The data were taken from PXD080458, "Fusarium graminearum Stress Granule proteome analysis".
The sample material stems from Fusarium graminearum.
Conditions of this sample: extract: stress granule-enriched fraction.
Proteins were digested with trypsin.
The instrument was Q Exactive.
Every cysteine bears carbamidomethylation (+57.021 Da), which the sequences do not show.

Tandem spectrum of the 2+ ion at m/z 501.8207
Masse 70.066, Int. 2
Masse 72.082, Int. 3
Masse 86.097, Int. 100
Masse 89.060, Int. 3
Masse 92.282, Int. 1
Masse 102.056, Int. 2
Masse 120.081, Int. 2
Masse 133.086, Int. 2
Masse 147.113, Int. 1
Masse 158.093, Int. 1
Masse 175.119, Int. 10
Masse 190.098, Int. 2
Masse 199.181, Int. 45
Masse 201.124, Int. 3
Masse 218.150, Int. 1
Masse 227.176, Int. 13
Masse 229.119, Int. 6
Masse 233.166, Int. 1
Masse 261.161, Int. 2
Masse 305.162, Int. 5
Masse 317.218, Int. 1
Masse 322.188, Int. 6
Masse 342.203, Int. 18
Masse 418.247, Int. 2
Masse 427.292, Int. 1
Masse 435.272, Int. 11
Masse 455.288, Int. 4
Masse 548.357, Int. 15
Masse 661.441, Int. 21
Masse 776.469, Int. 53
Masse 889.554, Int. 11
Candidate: LLDLLLFR (firm, 99%)
Chemical formula: C49H83N11O11; Calculated monoisotopic mass: 1001.6274 Da; Error: -0.5 ppm; Matched intensity: 95%; Cleavages seen: 7 of 7; Protein's organism: Gibberella zeae; Precursor neutral mass: 1001.627 Da
Identified fragments: 86.097 (immonium L/I), 776.469 (y(6)), 199.181 (a(2)), 661.441 (y(5)), 342.203 (b(3)), 548.357 (y(4)), 227.176 (b(2)), 889.554 (y(7)), 435.272 (y(3)), 175.119 (y(1)), 229.119 (int LD), 322.188 (y(2)), 305.162 (y(2)-NH3), 455.288 (b(4)), 201.124 (int LD-CO), 120.081 (immonium F), 418.247 (y(3)-NH3), 261.161 (int LF), 233.166 (int LF-CO), 427.292 (a(4)), 158.093 (y(1)-NH3)